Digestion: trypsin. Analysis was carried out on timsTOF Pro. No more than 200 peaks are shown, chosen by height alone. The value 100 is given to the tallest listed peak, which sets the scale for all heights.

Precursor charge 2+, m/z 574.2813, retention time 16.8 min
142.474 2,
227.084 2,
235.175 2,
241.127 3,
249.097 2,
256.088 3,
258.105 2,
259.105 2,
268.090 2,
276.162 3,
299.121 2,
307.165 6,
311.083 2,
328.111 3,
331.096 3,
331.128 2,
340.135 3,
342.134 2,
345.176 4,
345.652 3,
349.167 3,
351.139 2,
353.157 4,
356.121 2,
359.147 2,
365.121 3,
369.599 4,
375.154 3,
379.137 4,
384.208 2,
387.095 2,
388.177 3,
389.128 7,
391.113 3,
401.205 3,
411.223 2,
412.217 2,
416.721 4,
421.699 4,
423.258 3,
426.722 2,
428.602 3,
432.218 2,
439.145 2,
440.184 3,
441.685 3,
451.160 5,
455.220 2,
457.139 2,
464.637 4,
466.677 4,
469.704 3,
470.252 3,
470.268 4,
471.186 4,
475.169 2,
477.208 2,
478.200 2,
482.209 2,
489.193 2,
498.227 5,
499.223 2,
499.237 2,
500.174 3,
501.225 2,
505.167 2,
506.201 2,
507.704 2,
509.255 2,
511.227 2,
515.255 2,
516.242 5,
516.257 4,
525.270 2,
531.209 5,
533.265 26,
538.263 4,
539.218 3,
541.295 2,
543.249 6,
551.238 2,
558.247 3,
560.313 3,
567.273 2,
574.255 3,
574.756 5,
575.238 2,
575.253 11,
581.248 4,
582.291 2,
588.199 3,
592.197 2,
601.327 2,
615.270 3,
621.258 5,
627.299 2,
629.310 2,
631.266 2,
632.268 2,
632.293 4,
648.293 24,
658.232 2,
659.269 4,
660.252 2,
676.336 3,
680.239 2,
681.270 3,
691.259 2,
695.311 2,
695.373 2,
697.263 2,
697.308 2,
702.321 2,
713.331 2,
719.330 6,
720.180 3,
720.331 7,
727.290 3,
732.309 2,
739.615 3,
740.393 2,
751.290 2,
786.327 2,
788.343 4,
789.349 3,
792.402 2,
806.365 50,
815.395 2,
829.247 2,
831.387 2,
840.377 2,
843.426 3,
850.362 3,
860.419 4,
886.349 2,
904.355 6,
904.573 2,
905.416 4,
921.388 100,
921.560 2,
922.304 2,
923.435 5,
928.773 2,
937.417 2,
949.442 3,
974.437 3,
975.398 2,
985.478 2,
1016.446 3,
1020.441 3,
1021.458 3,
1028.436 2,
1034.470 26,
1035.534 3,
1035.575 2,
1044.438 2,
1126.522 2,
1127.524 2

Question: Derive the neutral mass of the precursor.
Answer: Result 1146.548 Da; calc: (m/z − 1.00728) × 2.

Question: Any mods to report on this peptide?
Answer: No, there is none to report.

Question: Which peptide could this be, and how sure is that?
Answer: ILDSADQETR, almost certain, 99%

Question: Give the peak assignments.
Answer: 388.177 (y_3-17), 389.128 (internal-DSAD), 411.223 (b_4-18), 515.255 (y_4-18), 516.242 (y_4-17), 533.265 (y_4), 631.266 (y_5-17), 648.293 (y_5), 719.330 (y_6), 788.343 (y_7-18), 789.349 (y_7-18 M+1), 806.365 (y_7), 904.355 (y_8-17), 921.388 (y_8), 1034.470 (y_9)

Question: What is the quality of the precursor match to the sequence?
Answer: Using the theoretical m/z of 574.2831, one obtains an error of -3.2 ppm.

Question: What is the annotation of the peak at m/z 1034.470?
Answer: m/z 1034.470 is y_9: the last 9 residues (LDSADQETR), charge 1+.